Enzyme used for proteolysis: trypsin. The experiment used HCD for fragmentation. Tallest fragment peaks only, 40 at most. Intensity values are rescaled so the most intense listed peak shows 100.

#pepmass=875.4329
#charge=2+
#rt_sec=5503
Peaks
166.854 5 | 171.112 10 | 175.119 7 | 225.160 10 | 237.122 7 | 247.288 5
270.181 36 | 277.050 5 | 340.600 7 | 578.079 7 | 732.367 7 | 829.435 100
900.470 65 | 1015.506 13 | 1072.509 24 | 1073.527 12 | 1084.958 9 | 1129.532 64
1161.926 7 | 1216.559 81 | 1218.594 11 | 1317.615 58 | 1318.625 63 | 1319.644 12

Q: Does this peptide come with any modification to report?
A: No, none to report.

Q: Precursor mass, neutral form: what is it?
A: Evaluating 2 × (m/z − 1.00728) gives 1748.851 Da.

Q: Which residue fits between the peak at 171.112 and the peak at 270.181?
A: The interval measures 99.069 and matches valine (V), residue mass 99.068.

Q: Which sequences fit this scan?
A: IGVYTSGGDAPGMNAAIR (prob. 0.99)

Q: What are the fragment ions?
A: 175.119: y1 +R | 829.435: y8 | 900.470: y9 +A | 1015.506: y10 +D | 1072.509: y11 +G | 1129.532: y12 +G | 1216.559: y13 +S | 1317.615: y14 +T | 171.112: b2 +IG | 270.181: b3 +V | 1318.625: y14 M+1

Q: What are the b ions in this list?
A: b2 and b3.